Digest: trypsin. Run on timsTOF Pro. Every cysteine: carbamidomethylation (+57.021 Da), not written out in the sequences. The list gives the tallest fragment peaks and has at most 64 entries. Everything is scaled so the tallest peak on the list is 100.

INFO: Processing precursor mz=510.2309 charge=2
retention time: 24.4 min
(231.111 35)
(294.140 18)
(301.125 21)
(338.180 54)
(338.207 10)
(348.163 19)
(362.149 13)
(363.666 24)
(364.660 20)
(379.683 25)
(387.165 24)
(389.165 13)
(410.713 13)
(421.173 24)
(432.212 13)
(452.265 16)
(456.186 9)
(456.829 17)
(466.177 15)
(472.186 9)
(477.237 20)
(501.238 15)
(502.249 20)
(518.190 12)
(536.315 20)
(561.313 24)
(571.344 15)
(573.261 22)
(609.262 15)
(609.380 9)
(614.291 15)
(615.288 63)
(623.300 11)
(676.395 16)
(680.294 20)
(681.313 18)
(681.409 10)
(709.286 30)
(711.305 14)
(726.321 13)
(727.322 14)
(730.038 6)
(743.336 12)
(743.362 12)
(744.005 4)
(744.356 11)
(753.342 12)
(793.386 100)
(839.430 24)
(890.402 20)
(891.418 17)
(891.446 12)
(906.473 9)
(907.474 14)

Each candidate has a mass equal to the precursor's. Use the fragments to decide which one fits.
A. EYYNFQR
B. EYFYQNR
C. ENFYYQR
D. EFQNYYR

D, which is EFQNYYR. Matching the b and y ions to the spectrum gives 1 for A, 1 for B, 1 for C and 4 for D.

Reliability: high, 99%
Matched peaks: y2 (338.180); y3 (501.238); y5 (743.336); y6 (890.402)